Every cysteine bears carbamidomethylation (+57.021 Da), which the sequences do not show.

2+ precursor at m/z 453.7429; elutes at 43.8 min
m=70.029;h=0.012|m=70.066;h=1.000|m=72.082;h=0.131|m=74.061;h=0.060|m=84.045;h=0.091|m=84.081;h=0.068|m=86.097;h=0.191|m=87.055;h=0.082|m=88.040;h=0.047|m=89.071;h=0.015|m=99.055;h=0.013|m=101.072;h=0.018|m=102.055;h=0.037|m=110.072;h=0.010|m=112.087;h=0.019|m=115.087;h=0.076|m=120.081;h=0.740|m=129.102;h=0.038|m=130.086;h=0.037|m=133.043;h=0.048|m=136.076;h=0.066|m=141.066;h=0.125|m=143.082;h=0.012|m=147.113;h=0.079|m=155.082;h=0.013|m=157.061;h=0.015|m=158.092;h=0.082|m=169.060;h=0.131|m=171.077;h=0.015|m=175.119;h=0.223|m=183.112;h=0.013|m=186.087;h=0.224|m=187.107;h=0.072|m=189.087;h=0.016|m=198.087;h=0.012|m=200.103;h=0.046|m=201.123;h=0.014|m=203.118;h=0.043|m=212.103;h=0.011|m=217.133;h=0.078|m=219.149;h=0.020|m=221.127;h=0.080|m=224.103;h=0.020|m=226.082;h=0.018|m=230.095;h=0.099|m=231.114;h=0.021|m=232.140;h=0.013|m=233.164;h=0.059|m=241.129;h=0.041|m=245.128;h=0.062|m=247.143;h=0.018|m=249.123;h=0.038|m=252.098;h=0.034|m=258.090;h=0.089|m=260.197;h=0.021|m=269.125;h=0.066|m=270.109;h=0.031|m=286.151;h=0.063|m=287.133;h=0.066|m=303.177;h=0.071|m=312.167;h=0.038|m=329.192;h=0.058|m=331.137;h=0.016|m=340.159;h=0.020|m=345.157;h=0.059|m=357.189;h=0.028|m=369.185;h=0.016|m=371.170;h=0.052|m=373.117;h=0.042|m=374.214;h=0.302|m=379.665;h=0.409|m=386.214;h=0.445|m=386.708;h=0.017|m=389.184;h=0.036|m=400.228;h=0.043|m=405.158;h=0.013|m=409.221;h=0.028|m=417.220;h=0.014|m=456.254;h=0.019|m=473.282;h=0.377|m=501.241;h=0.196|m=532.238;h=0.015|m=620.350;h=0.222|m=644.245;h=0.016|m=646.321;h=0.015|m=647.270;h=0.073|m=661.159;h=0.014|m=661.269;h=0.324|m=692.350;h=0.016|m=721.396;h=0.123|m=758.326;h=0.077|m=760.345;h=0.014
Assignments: y1 = 175.12 | y2 = 303.18 | y3 = 374.21 | y4 = 473.28 | y5 = 620.35 | y6 = 721.40 | b2 = 186.09 | b3 = 287.13 | y2-NH3 = 286.15 | y3-NH3 = 357.19 | y4-NH3 = 456.25 | y7-H2O^2+ = 409.22 | b2-NH3 = 169.06 | b3-H2O = 269.13 | b3-NH3 = 270.11 | a2 = 158.09 | V immonium = 72.08 | T immonium = 74.06 | Q-NH3 immonium = 84.05 | N immonium = 87.06 | Q immonium = 101.07 | R-NH3 immonium = 112.09 | F immonium = 120.08
Suggested sequence: ANTFVAQR (99%)
Chemical formula: C39H63N13O12
Calculated monoisotopic mass: 905.4719 Da
Explained intensity: 40%
Bond coverage: 6 of 7
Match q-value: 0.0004
Residues whose order the peaks leave open: A1-N2
Looks chimeric with: FPCDGPGR (2+), giving y2 = 232.14 | b2 = 245.13 | y3 = 329.19 | y4 = 386.21 | b3 = 405.16 | y5 = 501.24 | y6 = 661.27 | y7 = 758.33

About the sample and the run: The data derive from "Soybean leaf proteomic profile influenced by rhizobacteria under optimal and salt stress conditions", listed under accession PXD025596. Organism(s): Glycine max. The sample: material: leaf; setting: growth chamber, vermiculite; time: 28 days after planting. The proteins were cleaved with trypsin. Instrument | Q Exactive HF.